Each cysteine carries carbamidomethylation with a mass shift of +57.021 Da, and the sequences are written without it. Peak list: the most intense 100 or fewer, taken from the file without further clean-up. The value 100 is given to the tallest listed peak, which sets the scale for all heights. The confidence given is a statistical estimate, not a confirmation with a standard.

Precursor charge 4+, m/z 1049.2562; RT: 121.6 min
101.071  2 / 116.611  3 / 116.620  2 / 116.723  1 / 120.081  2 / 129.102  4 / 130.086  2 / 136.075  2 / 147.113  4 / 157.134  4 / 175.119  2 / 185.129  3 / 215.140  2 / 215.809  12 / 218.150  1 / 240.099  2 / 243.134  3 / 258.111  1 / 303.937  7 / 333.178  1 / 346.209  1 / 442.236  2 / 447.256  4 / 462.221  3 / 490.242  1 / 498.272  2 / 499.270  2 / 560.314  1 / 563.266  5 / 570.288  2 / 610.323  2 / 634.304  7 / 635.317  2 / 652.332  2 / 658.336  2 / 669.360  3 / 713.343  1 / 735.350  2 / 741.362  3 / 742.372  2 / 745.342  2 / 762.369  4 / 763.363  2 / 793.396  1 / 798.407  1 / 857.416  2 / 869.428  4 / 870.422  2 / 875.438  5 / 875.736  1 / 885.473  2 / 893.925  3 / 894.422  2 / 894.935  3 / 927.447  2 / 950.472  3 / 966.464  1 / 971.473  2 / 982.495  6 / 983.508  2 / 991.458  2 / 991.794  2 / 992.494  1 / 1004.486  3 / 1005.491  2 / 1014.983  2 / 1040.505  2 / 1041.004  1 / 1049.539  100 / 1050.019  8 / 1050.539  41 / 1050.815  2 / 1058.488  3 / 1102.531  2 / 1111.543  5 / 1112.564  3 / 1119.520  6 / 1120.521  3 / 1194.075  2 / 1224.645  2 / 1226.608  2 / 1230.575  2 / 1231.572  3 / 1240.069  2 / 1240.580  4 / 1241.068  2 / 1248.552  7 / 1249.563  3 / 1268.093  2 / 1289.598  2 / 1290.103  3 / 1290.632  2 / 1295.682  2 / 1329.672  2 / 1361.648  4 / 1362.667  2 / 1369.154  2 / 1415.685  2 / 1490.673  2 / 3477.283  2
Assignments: 147.113 (y1 +K), 346.209 (y3 +AQ), 447.256 (y4 +T), 610.323 (y5 +Y), 741.362 (y6 +M), 869.428 (y7 +Q), 982.495 (y8 +I), 1111.543 (y9 +E), 1224.645 (y10 +L), 1295.682 (y11 +A), 1361.648 (y35+++), 490.242 (b4), 129.102 (y1-H2O), 130.086 (y1-NH3), 101.071 (immonium Q), 136.075 (immonium Y), 742.372 (y6 isotope)
Assignment: (-17.03)-QLHQSCQTDDGEDDLKKGTQLLEIYALEIQMYTAQK, 90%
Molecular formula: C180H285N47O64S2; Monoisotopic mass: 4192.9933 Da; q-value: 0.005; Protein match: COP9 signalosome complex subunit 2 (Cops2, P61202); Position in protein: 174-209; Protein's organism: Mus musculus; Observed mass: 4192.996 Da; Order not fixed by the main ion series: L2-Q4, S5-Y25, A34-Q35

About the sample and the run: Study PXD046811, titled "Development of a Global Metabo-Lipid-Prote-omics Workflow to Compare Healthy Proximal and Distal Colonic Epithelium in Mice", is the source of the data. The analysed material came from Mus musculus. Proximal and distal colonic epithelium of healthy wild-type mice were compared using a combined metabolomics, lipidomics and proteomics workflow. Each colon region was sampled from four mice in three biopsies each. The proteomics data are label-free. The sample: genotype: wild type; health: healthy. Proteins were cut into peptides with trypsin. Mass spectrometer Q Exactive HF-X, fragmentation HCD.